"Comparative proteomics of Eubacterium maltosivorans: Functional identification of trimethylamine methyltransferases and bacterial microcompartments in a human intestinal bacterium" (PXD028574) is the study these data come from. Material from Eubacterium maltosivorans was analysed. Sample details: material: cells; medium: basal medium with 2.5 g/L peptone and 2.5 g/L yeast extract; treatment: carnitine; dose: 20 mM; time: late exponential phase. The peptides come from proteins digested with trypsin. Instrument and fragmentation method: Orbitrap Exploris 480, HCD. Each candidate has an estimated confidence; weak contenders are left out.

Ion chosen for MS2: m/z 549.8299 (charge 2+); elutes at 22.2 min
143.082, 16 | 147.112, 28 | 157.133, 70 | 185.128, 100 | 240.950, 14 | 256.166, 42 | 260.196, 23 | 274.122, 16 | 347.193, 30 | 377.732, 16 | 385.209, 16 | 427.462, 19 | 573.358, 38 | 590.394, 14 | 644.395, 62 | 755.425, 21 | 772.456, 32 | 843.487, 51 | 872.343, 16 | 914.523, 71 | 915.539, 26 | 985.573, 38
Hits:
1. LAAAQAALEIK	99%
Formula: C49H87N13O15
Mass error: +0.7 ppm
Intensity explained: 80%
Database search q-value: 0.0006
Protein: Pyruvate, phosphate dikinase (CPZ25_001755, A0A4V1GLK3)
Protein positions: 863-873
Organism: Eubacterium maltosivorans
Observed mass: 1097.645 Da
Residues the ladder does not order: A7-E9
Fragment ions: 143.082 (int. AA), 147.112 (y1), 157.133 (a2), 185.128 (b2), 256.166 (b3), 260.196 (y2), 385.209 (int. AALE), 573.358 (y5), 644.395 (y6), 755.425 (y7-17), 772.456 (y7), 843.487 (y8), 914.523 (y9), 985.573 (y10)